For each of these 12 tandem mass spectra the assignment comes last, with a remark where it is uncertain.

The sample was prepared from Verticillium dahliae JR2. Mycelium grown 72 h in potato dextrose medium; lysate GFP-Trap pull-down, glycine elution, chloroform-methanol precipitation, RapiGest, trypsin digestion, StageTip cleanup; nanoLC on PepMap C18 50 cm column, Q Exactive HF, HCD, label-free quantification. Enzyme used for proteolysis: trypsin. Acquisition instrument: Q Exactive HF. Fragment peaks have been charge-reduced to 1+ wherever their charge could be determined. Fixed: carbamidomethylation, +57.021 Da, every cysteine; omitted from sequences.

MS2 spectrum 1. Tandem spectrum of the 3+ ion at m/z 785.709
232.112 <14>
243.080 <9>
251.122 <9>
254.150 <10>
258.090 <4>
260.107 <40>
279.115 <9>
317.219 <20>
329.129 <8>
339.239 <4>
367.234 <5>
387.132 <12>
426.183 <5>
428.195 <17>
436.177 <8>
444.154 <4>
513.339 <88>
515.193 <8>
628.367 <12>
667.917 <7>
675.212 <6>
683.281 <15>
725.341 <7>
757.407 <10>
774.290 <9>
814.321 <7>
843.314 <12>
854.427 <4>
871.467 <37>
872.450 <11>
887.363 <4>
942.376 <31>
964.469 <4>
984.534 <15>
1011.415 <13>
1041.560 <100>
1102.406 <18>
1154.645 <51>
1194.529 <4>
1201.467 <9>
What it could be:
  VCPAPCEGACVLGINEDPVGIK, high, 99%
Molecular formula: C99H163N27O33S3
Ion assignments: 232.112 (a2+) | 254.150 (internal PVG) | 258.090 (internal CP) | 260.107 (b2+) | 317.219 (y3+) | 329.129 (internal CPA) | 367.234 (internal PVGI) | 387.132 (internal PCE) | 426.183 (internal CPAP) | 428.195 (b4+) | 444.154 (internal PCEG) | 513.339 (y5+) | 515.193 (internal PCEGA) | 628.367 (y6+) | 757.407 (y7+) | 814.321 (b7+) | 854.427 (y8-NH3+) | 871.467 (y8+) | 942.376 (b9+) | 964.469 (y18++) | 984.534 (y9+) | 1041.560 (y10+) | 1102.406 (b10+) | 1154.645 (y11+) | 1201.467 (b11+)

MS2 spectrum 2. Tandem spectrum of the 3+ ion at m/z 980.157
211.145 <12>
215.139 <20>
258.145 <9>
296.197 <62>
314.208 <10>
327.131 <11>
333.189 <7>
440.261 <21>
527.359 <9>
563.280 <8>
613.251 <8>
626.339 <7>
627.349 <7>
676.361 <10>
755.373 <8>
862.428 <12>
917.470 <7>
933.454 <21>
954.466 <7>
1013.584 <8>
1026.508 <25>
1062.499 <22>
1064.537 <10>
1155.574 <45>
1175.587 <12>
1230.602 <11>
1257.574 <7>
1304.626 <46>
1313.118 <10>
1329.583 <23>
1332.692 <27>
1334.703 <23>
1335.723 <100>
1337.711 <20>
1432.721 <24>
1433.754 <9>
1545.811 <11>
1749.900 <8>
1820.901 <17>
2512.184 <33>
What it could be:
  VTILSDPNDYAGFLKELEAGEITEASR, high, 99%
Molecular formula: C129H204N32O46
Ion assignments: 215.139 (internal TI) | 258.145 (internal KE) | 296.197 (b3-H2O+) | 314.208 (b3+) | 327.131 (internal DPN) | 333.189 (y3+) | 563.280 (y5+) | 676.361 (y6+) | 862.428 (y8+) | 933.454 (y9+) | 1062.499 (y10+) | 1155.574 (y21++) | 1175.587 (y11+) | 1230.602 (b23-NH3++) | 1304.626 (y12+) | 1313.118 (y24++) | 1432.721 (y13+) | 1545.811 (y14+) | 1749.900 (y16+) | 2512.184 (y23+)

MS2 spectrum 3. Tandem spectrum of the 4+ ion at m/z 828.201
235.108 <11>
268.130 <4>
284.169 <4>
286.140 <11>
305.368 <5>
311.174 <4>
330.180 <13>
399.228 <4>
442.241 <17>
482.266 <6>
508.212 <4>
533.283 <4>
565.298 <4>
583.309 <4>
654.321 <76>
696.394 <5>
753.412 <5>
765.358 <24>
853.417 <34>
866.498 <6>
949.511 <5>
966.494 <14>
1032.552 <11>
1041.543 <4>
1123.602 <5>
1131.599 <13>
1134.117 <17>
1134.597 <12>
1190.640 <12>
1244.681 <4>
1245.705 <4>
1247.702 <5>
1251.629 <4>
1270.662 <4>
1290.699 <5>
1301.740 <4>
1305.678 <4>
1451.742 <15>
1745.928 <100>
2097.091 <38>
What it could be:
  FSLPSPTSILGLPIGQHISIGEVLAQPDGTHK, fairly high, 90%
Molecular formula: C150H241N39O45
Ion assignments: 235.108 (b2+) | 268.130 (internal SPT-H2O) | 284.169 (y2+) | 286.140 (internal SPT) | 330.180 (b3-H2O+) | 442.241 (y4+) | 508.212 (internal PDGTH) | 533.283 (y10++) | 583.309 (internal PSPTSI) | 654.321 (y6+) | 765.358 (y7-NH3+) | 853.417 (y8+) | 966.494 (y9+) | 1134.117 (y22++) | 1190.640 (y23++) | 1251.629 (y12+) | 1290.699 (y25++) | 1451.742 (y14+) | 1745.928 (b17+) | 2097.091 (y20+)

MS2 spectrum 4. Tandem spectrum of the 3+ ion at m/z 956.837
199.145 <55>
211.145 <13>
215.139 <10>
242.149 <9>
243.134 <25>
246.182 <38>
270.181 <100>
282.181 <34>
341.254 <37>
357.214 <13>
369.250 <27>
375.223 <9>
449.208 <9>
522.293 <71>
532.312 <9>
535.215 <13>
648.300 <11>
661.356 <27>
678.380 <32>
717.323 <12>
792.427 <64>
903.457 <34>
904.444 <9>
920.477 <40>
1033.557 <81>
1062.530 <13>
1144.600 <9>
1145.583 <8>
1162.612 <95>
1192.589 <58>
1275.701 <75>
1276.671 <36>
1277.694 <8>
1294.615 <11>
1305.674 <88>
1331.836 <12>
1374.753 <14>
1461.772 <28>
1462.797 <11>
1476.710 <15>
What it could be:
  VVAVYDLGGGTFDISVLEIQNGVFEVK, high, 99%
Molecular formula: C132H206N30O41
Ion assignments: 199.145 (b2+) | 215.139 (internal LE-CO) | 242.149 (internal IQ) | 243.134 (internal LE) | 246.182 (y2+) | 270.181 (b3+) | 341.254 (a4+) | 357.214 (y3-H2O+) | 369.250 (b4+) | 375.223 (y3+) | 522.293 (y4+) | 532.312 (b5+) | 661.356 (y6-NH3+) | 678.380 (y6+) | 792.427 (y7+) | 903.457 (y8-NH3+) | 920.477 (y8+) | 1033.557 (y9+) | 1144.600 (y10-H2O+) | 1145.583 (y10-NH3+) | 1162.612 (y10+) | 1275.701 (y11+) | 1294.615 (b13+) | 1374.753 (y12+) | 1461.772 (y13+) | 1476.710 (b15-H2O+)

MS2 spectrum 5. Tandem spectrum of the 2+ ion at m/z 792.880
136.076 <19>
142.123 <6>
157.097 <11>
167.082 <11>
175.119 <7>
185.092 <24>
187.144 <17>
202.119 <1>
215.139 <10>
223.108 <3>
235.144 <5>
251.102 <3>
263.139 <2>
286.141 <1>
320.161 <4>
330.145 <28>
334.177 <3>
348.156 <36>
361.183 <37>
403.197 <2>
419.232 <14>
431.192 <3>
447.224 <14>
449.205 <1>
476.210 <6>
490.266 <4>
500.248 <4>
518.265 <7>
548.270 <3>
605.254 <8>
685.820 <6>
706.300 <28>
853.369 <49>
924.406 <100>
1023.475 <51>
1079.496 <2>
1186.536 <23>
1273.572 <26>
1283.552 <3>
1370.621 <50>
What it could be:
  ITPSYVAFTEDGER, high, 99%
Molecular formula: C70H105N17O25
Ion assignments: 136.076 (imm. Y) | 157.097 (internal PS-CO) | 167.082 (internal PS-H2O) | 175.119 (y1+) | 185.092 (internal PS) | 187.144 (a2+) | 215.139 (b2+) | 223.108 (internal SY-CO) | 235.144 (internal YV-CO) | 251.102 (internal SY) | 263.139 (internal YV) | 286.141 (internal TPS) | 320.161 (internal AFT) | 330.145 (internal PSY-H2O) | 334.177 (internal YVA) | 348.156 (internal PSY) | 361.183 (y3+) | 419.232 (internal VAFT) | 447.224 (internal PSYV) | 449.205 (internal TPSY) | 476.210 (y4+) | 518.265 (internal PSYVA) | 605.254 (y5+) | 685.820 (y12++) | 706.300 (y6+) | 853.369 (y7+) | 924.406 (y8+) | 1023.475 (y9+) | 1186.536 (y10+) | 1273.572 (y11+) | 1370.621 (y12+)

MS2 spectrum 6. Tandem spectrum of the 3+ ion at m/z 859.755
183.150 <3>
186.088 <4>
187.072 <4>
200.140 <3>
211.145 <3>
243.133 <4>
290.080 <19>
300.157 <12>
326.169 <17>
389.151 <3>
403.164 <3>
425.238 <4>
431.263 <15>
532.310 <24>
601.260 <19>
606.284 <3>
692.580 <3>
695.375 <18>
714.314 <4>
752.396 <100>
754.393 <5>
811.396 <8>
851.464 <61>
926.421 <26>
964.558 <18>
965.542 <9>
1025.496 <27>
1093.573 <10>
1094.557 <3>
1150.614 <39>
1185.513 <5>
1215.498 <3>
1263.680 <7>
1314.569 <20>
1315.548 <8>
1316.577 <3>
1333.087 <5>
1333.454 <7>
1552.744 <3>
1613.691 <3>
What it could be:
  AKGDNDPLDVCEIGELVGYTGQVK, high, 99%
Molecular formula: C110H177N29O40S
Ion assignments: 183.150 (internal PL-CO) | 186.088 (internal GQ) | 187.072 (internal GE) | 200.140 (b2+) | 211.145 (internal PL) | 243.133 (internal EI) | 290.080 (internal CE) | 300.157 (internal EIG) | 326.169 (internal DPL) | 389.151 (internal VCE) | 403.164 (internal CEI) | 425.238 (internal PLDV) | 431.263 (y4+) | 532.310 (y5+) | 601.260 (b6+) | 695.375 (y6+) | 714.314 (internal PLDVCE) | 752.396 (y7+) | 811.396 (b8+) | 851.464 (y8+) | 926.421 (b9+) | 964.558 (y9+) | 1025.496 (b10+) | 1150.614 (y11+) | 1185.513 (b11+) | 1263.680 (y12+) | 1314.569 (b12+)

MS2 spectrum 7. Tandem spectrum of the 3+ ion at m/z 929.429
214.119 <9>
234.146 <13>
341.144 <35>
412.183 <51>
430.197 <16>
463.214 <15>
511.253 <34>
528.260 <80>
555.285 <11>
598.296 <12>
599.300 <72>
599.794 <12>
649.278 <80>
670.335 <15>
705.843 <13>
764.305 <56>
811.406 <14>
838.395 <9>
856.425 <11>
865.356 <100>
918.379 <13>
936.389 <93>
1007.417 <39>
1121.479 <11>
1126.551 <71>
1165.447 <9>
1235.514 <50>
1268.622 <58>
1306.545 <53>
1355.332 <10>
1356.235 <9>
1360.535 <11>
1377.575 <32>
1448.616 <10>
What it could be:
  ETGAAVAQQQAAAAAAAANNAATNGENDSK, low, 60%
Ion assignments: 214.119 (internal AAA) | 234.146 (y2+) | 341.144 (b4-H2O+) | 412.183 (b5-H2O+) | 430.197 (b5+) | 463.214 (y4+) | 511.253 (b6-H2O+) | 649.278 (y6+) | 838.395 (b9-H2O+) | 856.425 (b9+) | 918.379 (y9-NH3+) | 1126.551 (b12+) | 1268.622 (b14+)

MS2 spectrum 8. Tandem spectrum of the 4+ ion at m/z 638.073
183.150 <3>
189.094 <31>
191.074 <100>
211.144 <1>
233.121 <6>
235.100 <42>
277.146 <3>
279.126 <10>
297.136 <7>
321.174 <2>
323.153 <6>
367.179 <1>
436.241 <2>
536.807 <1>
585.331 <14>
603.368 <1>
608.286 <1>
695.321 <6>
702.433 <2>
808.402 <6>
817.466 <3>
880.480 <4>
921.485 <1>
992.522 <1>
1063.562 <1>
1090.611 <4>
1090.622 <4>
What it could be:
  SINPDEAVAYGAAVQAAILSGDTTSK, fairly high, 90%
Molecular formula: C109H177N29O41
Ion assignments: 436.241 (y4+) | 608.286 (y6+) | 695.321 (y7+) | 808.402 (y8+) | 921.485 (y9+) | 992.522 (y10+) | 1063.562 (y11+)

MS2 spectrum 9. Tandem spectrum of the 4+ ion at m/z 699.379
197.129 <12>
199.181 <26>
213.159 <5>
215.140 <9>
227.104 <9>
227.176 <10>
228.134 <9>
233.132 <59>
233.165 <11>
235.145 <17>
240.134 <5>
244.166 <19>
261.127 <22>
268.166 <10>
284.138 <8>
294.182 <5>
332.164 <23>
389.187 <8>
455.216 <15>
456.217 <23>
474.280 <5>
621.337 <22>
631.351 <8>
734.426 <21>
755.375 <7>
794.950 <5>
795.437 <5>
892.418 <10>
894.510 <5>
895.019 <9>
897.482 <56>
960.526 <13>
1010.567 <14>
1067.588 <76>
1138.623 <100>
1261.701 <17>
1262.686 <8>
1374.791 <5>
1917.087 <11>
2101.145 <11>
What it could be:
  IIYVDDGVLAFDVLSIKDDKTVEVK, low, 60%
Ion assignments: 199.181 (a2+) | 227.176 (b2+) | 631.351 (y11++) | 794.950 (y14++) | 960.526 (y17++) | 1261.701 (y11+) | 1374.791 (y12+)

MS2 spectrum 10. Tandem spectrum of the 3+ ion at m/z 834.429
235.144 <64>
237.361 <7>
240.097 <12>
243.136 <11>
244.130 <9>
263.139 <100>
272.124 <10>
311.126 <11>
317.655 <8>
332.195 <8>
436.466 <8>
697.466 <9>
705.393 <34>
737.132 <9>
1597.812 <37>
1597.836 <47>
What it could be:
  VYIEQDGVPVSPFHDIPLYANK, low, 60%
Ion assignments: 235.144 (a2+) | 243.136 (internal IE) | 244.130 (y2-NH3+) | 263.139 (b2+) | 272.124 (internal DGV) | 332.195 (y3+) | 705.393 (y6+) | 1597.836 (y14+)

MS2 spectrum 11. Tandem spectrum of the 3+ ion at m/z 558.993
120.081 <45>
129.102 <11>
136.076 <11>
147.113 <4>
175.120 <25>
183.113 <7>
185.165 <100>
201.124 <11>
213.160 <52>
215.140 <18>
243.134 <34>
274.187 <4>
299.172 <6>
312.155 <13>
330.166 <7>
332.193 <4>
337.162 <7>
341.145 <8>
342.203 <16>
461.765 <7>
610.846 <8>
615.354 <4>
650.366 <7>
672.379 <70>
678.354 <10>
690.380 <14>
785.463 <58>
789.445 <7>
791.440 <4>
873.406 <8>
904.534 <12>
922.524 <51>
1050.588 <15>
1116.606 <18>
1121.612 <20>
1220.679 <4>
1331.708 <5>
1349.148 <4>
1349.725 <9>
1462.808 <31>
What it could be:
  LVLEVAQHLGQNVVR, high, 99%
Molecular formula: C74H127N23O21
Ion assignments: 175.120 (y1+) | 185.165 (a2+) | 213.160 (b2+) | 215.140 (internal LE-CO) | 243.134 (internal LE) | 274.187 (y2+) | 299.172 (internal VAQ) | 337.162 (internal AQH) | 342.203 (internal VLE) | 461.765 (y8++) | 610.846 (y11++) | 615.354 (y5+) | 672.379 (y6+) | 785.463 (y7+) | 922.524 (y8+) | 1050.588 (y9+) | 1121.612 (y10+) | 1220.679 (y11+) | 1331.708 (y12-H2O+) | 1349.725 (y12+) | 1462.808 (y13+)

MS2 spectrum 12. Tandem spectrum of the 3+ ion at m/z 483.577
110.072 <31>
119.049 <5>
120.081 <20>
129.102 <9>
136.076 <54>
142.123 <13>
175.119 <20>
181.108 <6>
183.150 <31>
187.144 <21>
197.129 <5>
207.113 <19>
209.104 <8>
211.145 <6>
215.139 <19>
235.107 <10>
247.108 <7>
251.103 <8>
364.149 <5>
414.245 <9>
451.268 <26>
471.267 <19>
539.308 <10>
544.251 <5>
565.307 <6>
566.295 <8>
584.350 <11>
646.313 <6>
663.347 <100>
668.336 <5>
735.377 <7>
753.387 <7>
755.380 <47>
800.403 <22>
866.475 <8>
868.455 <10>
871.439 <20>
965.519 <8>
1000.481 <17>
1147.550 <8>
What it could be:
  ITSFEAHPDYIR, high, 99%
Molecular formula: C66H97N17O20
Ion assignments: 110.072 (imm. H) | 120.081 (imm. F) | 136.076 (imm. Y) | 175.119 (y1+) | 181.108 (internal AH-CO) | 187.144 (a2+) | 197.129 (b2-H2O+) | 207.113 (internal SF-CO) | 209.104 (internal AH) | 215.139 (b2+) | 235.107 (internal SF) | 364.149 (internal SFE) | 451.268 (y3+) | 566.295 (y4+) | 646.313 (y5-NH3+) | 663.347 (y5+) | 800.403 (y6+) | 871.439 (y7+) | 1000.481 (y8+) | 1147.550 (y9+)